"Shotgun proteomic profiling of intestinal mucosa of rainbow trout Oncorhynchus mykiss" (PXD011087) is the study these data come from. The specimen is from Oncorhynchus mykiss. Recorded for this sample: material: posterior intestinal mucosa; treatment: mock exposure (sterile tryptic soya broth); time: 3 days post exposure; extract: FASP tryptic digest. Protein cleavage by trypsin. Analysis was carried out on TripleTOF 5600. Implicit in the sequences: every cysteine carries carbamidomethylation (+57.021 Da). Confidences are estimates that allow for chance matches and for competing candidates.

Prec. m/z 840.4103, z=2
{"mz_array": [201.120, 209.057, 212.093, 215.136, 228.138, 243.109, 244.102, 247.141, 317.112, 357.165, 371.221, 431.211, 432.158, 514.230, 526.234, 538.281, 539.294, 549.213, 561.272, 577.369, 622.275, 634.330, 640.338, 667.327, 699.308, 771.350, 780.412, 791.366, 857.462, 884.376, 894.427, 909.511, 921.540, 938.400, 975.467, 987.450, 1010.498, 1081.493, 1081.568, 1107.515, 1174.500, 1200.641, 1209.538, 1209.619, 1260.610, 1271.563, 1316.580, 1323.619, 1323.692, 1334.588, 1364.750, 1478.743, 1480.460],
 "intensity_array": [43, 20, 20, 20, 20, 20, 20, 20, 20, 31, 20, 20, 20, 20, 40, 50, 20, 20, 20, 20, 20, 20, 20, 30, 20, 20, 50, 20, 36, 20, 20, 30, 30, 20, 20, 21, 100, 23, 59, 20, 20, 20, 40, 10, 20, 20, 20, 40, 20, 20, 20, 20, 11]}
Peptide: DLQNQATELEYDLK
ID confidence: 0.99
Not ruled out: nothing close
Modified residues: none | Elemental formula: C72H114N18O28 | Error: +0.6 ppm | Matched intensity: 25% | Bonds covered: 7 of 13 | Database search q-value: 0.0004 | Precursor neutral mass: 1678.806 Da | Stretches of unproven order: D1-Q3, Q5-A6, Y11-K14
Peak identities: 538.28 = y4, 667.33 = y5, 780.41 = y6, 1010.50 = y8, 1209.62 = y10, 1323.62 = y11, 771.35 = b7, 201.12 = a2